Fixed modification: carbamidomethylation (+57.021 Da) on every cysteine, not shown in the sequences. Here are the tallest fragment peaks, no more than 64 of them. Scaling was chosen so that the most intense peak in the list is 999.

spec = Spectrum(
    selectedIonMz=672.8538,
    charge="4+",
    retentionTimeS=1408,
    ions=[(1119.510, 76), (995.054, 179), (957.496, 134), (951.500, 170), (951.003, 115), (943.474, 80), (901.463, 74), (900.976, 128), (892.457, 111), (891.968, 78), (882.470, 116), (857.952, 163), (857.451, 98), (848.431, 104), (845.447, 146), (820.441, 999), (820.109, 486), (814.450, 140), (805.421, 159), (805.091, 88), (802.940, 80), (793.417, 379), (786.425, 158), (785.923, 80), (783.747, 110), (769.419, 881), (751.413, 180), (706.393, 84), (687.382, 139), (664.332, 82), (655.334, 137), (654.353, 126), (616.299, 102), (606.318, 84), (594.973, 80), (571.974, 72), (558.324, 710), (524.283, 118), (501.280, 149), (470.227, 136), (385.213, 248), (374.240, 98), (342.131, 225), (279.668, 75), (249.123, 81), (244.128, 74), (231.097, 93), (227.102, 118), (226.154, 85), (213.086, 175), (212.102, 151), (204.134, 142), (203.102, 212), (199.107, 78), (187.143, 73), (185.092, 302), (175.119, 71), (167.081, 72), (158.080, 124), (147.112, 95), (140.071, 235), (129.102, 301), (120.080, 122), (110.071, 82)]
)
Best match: ETPEDKPKPGRASPLQSTPNPSGLGK
Match confidence: probable, 90%
Theoretical neutral mass: 2687.3879 Da | Share of listed intensity explained: 71% | Neutral mass: 2687.386 Da | Order taken from the database: E1-T2, P3-D5, P7-K8, P9-Q16, S17-T18, P19-N20, P21-S22, G23-L24
Marked peaks: y1-H2O (129.102), y1 (147.112), int. SP-H2O (167.081), int. SP (185.092), int. TP (199.107), a2 (203.102), y2 (204.134), int. PN (212.102), b2-H2O (213.086), int. KP (226.154), int. PE (227.102), b2 (231.097), int. DK (244.128), y6++ (279.668), int. PED (342.131), y4 (374.240), y8++ (385.213), int. PEDK (470.227), y6 (558.324), y7-H2O (654.353), y7-NH3 (655.334), y21+++ (706.393), y8-H2O (751.413), y8 (769.419), b15-H2O++ (793.417), y24+++ (820.109), y24+++ iso1 (820.441), b16-H2O++ (857.451), b16-NH3++ (857.952), y18++ (882.470), b17-H2O++ (900.976), b17-NH3++ (901.463), b18-H2O++ (951.500), y10 (957.496), y20++ (995.054)

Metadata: The sample: run type: standard. Spectra were acquired by HCD fragmentation. Sample: chemically synthesised peptides.